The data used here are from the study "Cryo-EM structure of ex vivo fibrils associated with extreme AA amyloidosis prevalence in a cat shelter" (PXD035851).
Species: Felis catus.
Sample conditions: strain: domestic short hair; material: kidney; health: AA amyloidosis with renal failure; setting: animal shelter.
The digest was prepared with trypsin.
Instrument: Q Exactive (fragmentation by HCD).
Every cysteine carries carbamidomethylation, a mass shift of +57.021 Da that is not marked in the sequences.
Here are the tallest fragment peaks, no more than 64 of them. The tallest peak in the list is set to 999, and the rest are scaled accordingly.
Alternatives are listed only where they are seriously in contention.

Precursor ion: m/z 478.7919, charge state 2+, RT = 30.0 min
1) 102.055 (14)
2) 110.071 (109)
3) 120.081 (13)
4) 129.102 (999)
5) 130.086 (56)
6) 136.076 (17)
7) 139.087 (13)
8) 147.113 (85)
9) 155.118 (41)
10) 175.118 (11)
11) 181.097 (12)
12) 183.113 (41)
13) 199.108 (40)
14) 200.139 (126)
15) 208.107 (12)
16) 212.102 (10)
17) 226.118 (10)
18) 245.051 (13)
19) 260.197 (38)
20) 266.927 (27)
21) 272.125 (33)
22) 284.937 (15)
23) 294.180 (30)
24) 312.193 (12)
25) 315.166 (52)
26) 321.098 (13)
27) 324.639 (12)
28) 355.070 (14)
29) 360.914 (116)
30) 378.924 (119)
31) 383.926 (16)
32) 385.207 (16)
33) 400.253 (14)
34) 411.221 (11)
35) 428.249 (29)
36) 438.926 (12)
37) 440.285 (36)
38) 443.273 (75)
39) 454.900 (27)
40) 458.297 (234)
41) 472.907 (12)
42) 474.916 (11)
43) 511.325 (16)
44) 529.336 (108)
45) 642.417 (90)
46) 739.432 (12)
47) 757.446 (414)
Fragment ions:
ion	m/z
y1-H2O	129.102
y1-NH3	130.086
y1	147.113
int PT-H2O	181.097
b2-NH3	183.113
int PT	199.108
b2	200.139
y2	260.197
int PTL-H2O	294.180
int PTL	312.193
b3	315.166
a4	400.253
b4-NH3	411.221
b4	428.249
y4-H2O	440.285
y8^2	443.273
y4	458.297
y5-H2O	511.325
y5	529.336
y6	642.417
y7-H2O	739.432
y7	757.446
Call: AKDIAPTLK
ID confidence: 99%
Chemical formula: C43H77N11O13 | Explained intensity: 78%